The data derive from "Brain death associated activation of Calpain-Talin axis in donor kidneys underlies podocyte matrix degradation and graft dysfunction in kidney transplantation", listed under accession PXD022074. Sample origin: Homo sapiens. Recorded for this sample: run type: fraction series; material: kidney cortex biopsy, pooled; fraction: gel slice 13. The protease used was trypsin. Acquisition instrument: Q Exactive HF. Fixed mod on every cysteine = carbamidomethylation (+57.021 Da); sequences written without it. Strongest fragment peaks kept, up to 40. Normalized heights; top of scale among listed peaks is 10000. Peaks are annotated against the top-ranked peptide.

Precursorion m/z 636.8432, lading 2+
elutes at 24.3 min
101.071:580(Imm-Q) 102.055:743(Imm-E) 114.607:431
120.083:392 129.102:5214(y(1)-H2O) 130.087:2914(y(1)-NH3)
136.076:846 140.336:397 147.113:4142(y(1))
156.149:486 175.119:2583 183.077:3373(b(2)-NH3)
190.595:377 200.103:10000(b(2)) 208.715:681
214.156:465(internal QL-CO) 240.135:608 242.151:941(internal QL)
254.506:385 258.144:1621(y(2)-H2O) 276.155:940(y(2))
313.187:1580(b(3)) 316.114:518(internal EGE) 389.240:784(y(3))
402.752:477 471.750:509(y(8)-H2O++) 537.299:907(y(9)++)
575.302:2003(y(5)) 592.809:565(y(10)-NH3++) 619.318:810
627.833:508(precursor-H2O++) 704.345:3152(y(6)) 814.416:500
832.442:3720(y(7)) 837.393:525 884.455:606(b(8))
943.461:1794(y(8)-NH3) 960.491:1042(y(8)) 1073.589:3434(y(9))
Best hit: AQLQKEGELEK - 0.99
Precursor mass error: -0.2 ppm
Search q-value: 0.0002